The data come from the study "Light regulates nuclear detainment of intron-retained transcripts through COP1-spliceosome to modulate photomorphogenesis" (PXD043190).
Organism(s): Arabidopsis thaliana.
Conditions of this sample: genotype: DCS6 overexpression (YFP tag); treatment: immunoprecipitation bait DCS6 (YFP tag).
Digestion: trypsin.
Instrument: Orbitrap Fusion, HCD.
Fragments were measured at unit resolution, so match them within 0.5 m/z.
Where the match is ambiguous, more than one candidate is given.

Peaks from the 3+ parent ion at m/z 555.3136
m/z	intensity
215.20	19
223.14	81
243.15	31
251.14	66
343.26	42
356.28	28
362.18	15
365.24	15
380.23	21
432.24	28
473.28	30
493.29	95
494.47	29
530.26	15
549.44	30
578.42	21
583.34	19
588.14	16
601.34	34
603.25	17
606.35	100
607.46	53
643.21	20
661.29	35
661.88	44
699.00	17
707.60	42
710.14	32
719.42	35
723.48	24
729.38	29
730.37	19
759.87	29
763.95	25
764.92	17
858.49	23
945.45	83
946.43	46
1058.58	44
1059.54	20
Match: HIELILSEKEEPVK
Est. probability: 99%
Alternatives: none
PTMs: none; Monoisotopic mass: 1662.9192 Da; Observed mass: 1662.919 Da; Peptide ends: one end was not made by the enzyme
Annotation: 223.14 a2; 251.14 b2; 343.26 y3; 362.18 b3-18; 365.24 y6(2+); 380.23 b3; 473.28 y8(2+); 493.29 b4; 494.47 b4 13C; 530.26 y9(2+); 549.44 precursor-18(3+); 583.34 y5-18; 601.34 y5; 606.35 b5; 607.46 b5 13C; 643.21 y11(2+); 661.29 b11(2+); 707.60 y12(2+); 710.14 b12(2+); 719.42 b6; 729.38 y6; 759.87 b13(2+); 763.95 y13(2+); 858.49 y7; 945.45 y8; 946.43 y8 13C; 1058.58 y9; 1059.54 y9 13C